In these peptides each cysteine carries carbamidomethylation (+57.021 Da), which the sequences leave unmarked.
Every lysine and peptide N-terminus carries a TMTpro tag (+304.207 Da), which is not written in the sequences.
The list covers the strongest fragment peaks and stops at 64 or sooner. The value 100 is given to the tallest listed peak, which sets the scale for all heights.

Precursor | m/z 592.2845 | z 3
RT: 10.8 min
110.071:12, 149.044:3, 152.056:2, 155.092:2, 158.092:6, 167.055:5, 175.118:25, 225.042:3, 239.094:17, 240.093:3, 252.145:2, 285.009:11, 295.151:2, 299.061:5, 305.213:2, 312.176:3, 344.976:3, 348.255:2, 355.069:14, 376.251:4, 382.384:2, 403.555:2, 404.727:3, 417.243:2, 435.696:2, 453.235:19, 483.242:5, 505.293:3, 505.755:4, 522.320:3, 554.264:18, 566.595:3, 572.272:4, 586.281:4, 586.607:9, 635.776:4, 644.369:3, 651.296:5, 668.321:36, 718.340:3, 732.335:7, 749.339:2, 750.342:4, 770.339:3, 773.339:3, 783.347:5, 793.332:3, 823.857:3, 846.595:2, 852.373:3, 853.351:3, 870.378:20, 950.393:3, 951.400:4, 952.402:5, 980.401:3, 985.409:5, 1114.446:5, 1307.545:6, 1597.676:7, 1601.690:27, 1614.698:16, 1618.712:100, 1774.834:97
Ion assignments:
* 175.118 = y1
* 312.176 = y2
* 483.242 = y4
* 668.321 = y6
* 783.347 = y7
* 870.378 = y8
* 435.696 = y8 2+
* 985.409 = y9
* 1114.446 = y10
* 635.776 = y11 2+
* 376.251 = b1
* 505.293 = b2
* 453.235 = b5 2+
* 554.264 = b7 2+
* 732.335 = b11 2+
* 158.092 = y1-NH3
* 295.151 = y2-NH3
* 651.296 = y6-NH3
* 852.373 = y8-H2O
* 853.351 = y8-NH3
* 644.369 = b3-NH3
* 348.255 = a1
* 586.281 = prec-H2O 3+
* 586.607 = prec-NH3 3+
* 1774.834 = prec
* 110.071 = imm(H)
* 305.213 = tag ion
What it could be:
#1 AEREDSDGQGNHR, probability 0.99
Monoisotopic mass: 1773.8315 Da
Bonds covered: 10 of 12
Organism: Mus musculus
Measured neutral mass: 1773.832 Da

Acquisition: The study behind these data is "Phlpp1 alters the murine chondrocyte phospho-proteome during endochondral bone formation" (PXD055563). This sample is of Mus musculus origin. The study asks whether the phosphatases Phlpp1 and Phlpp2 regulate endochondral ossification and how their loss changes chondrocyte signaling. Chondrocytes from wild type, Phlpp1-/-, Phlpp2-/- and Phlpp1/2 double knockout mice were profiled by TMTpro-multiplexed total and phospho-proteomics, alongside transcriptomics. Conditions of this sample: material: chondrocytes; extract: total protein (unenriched); fraction: 03. Digested with trypsin. Spectrometer: Orbitrap Fusion Lumos.